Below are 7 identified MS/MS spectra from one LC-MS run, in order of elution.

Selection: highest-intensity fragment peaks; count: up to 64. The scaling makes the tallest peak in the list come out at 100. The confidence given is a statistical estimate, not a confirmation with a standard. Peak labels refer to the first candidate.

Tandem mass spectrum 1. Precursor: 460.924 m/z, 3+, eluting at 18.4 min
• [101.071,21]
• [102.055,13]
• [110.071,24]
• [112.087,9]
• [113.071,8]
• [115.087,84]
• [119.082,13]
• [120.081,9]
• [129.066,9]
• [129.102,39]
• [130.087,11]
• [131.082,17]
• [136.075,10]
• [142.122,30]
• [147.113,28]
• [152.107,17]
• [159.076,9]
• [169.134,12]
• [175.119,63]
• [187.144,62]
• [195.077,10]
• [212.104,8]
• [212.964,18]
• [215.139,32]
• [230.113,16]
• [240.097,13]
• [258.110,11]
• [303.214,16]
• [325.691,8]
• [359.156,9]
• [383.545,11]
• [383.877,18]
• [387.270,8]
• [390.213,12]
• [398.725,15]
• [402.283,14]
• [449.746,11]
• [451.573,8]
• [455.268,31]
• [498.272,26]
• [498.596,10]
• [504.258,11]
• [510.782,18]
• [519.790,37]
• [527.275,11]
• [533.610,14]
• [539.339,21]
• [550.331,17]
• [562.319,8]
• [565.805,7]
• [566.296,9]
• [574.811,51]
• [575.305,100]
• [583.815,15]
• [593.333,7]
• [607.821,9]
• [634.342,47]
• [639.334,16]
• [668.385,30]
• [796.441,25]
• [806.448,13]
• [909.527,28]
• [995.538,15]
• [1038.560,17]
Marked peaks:
- 175.119: y1
- 303.214: y2
- 402.283: y3
- 539.339: y4
- 668.385: y5
- 796.441: y6
- 398.725: y6²⁺
- 909.527: y7
- 455.268: y7²⁺
- 1038.560: y8
- 519.790: y8²⁺
- 583.815: y9²⁺
- 634.342: y10²⁺
- 215.139: b2
- 325.691: y5-H2O²⁺
- 390.213: y6-NH3²⁺
- 510.782: y8-H2O²⁺
- 574.811: y9-H2O²⁺
- 575.305: y9-NH3²⁺
- 187.144: a2
- 212.104: TQ-H2O internal
- 230.113: TQ internal
- 240.097: QE-H2O internal
- 258.110: QE internal
- 359.156: TQE internal
- 101.071: imm Q
- 102.055: imm E
- 110.071: imm H
- 112.087: imm R-NH3
Possible peptides:
1) LTQELQEHVKR (prob. 0.99)
Matched intensity: 58%; Bonds covered: 10 of 10; Residues whose order the peaks leave open: none

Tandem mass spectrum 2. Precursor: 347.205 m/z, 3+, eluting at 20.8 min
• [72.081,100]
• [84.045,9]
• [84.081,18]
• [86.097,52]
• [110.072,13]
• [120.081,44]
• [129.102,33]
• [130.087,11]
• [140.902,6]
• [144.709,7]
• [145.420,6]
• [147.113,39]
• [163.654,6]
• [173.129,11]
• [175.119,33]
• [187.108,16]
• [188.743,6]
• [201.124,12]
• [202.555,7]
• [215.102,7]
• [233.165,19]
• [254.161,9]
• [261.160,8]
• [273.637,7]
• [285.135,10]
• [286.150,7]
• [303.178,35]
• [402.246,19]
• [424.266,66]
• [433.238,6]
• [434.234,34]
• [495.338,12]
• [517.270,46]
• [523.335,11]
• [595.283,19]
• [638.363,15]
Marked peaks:
- 175.119: y1
- 303.178: y2
- 402.246: y3
- 517.270: y4
- 254.161: b2
- 424.266: b4
- 523.335: b5
- 638.363: b6
- 286.150: y2-NH3
- 495.338: a5
- 187.108: VD-CO internal
- 215.102: VD internal
- 72.081: imm V
- 84.045: imm Q-NH3
- 86.097: imm L/I
Possible peptides:
1) RPLGVDVQR (prob. 0.99)
Matched intensity: 58%; Bonds covered: 6 of 8; Residues whose order the peaks leave open: R1-P2, L3-G4

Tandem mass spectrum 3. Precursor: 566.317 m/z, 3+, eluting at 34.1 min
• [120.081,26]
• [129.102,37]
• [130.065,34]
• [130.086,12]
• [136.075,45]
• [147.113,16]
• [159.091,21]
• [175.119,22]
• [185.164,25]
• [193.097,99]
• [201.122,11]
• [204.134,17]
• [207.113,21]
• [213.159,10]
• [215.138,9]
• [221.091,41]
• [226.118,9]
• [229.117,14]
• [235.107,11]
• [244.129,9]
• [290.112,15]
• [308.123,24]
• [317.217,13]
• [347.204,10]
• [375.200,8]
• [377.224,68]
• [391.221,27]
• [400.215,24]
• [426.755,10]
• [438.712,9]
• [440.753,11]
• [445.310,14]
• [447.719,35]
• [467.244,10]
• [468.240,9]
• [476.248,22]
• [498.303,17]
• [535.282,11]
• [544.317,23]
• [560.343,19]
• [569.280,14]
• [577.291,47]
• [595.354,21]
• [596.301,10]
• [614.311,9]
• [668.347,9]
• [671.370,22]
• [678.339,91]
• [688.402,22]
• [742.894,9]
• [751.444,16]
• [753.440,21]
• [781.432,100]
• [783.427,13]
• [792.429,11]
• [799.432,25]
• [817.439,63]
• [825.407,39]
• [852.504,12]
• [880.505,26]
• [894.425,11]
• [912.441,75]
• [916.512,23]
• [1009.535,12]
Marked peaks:
- 147.113: y1
- 204.134: y2
- 317.217: y3
- 445.310: y4
- 560.343: y5
- 688.402: y6
- 817.439: y7
- 916.512: y8
- 742.894: y12²⁺
- 792.429: y13²⁺
- 213.159: b2
- 498.303: b4
- 595.354: b5
- 781.432: b6
- 391.221: b6²⁺
- 880.505: b7
- 440.753: b7²⁺
- 1009.535: b8
- 129.102: y1-H2O
- 130.086: y1-NH3
- 671.370: y6-NH3
- 799.432: y7-H2O
- 400.215: y7-H2O²⁺
- 783.427: y13-H2O²⁺
- 185.164: a2
- 753.440: a6
- 852.504: a7
- 569.280: REPW internal
- 159.091: imm W
Possible peptides:
1) IVREPWVEQDKLGK (prob. 0.99)
Matched intensity: 42%; Bonds covered: 12 of 13; Residues whose order the peaks leave open: R3-E4
Likely interfering peptide: GYSFTTTAER [z=2] - y1 175.119, b2 221.091, b3 308.123, y3 375.200, y4 476.248, y5 577.291, y6 678.339, y7 825.407, y8 912.441

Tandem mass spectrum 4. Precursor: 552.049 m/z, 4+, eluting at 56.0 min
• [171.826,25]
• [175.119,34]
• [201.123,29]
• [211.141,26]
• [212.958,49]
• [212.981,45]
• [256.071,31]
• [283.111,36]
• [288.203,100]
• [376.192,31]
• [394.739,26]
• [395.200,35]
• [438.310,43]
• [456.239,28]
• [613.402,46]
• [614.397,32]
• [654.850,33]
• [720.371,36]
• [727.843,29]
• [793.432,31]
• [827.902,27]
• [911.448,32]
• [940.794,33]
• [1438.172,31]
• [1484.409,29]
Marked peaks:
- 175.119: y1
- 288.203: y2
- 911.448: y7
- 456.239: y7²⁺
- 654.850: y11²⁺
- 827.902: y14²⁺
- 438.310: b4
- 211.141: b4-NH3²⁺
Possible peptides:
1) KPLVLC(pam)GDLNVAHEEIDLR (prob. 0.90)
Matched intensity: 36%; Bonds covered: 6 of 18; Residues whose order the peaks leave open: K1-V4, C6-D8, L9-A12, H13-D17

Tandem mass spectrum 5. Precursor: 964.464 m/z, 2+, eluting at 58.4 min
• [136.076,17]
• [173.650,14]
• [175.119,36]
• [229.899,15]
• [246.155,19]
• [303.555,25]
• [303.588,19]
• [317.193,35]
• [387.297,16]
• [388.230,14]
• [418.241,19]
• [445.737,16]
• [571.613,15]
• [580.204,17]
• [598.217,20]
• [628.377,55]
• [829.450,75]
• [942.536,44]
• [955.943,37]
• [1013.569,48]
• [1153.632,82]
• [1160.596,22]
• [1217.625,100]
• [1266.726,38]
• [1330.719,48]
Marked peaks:
- 175.119: y1
- 246.155: y2
- 317.193: y3
- 418.241: y4
- 628.377: y6
- 829.450: y8
- 942.536: y9
- 1013.569: y10
- 1160.596: y11
- 1217.625: y12
- 1330.719: y13
- 598.217: b5
- 1153.632: y12-CH4SO
- 580.204: b5-H2O
- 955.943: parent-NH3²⁺
- 136.076: imm Y
Possible peptides:
1) YGM(ox)TEIGM(ox)ALSNPLTAAR (prob. 0.99)
Matched intensity: 80%; Bonds covered: 11 of 17; Residues whose order the peaks leave open: Y1-E5, S11-N12, P13-L14

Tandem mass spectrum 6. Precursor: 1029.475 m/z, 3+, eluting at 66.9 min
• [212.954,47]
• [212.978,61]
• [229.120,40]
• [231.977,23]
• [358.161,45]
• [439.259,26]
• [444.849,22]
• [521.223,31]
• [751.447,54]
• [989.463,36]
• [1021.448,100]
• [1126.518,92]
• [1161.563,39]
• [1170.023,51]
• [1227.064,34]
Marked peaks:
- 751.447: y6
- 1021.448: y17²⁺
- 1126.518: y19²⁺
- 1170.023: y20²⁺
- 1227.064: y21²⁺
- 229.120: b2
- 358.161: b3
- 521.223: b4
Possible peptides:
1) LDEYLNSPLPDEIDENSM(ox)EDIKFSTR (prob. 0.90)
Matched intensity: 64%; Bonds covered: 8 of 25; Residues whose order the peaks leave open: L1-D2, P8-L9, P10-D20, I21-R26

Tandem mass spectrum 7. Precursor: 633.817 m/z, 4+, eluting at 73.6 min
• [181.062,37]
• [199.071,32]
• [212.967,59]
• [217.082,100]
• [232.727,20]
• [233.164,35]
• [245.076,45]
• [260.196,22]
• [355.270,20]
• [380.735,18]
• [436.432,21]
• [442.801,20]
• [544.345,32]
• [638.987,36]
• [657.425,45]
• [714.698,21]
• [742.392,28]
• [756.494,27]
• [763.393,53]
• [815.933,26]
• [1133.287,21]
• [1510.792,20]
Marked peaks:
- 260.196: y2
- 544.345: y5
- 657.425: y6
- 756.494: y7
- 442.801: y8²⁺
- 815.933: y14²⁺
- 638.987: y16³⁺
- 763.393: y19³⁺
- 245.076: b2
- 217.082: a2
Possible peptides:
1) DEFLLHM(ox)SEDNWDKVIAVNLK (prob. 0.90)
Matched intensity: 55%; Bonds covered: 8 of 20; Residues whose order the peaks leave open: D1-E2, F3-L5, H6-M7, S8-D13, A17-N19, L20-K21

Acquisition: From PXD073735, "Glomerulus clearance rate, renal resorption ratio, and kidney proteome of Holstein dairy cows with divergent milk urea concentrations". The sample comes from Bos taurus. Recorded for this sample: strain: German Holstein; material: kidney cortex and medulla; medium: total mixed ration, 15% crude protein. Protease: trypsin. Source instrument: Q Exactive HF.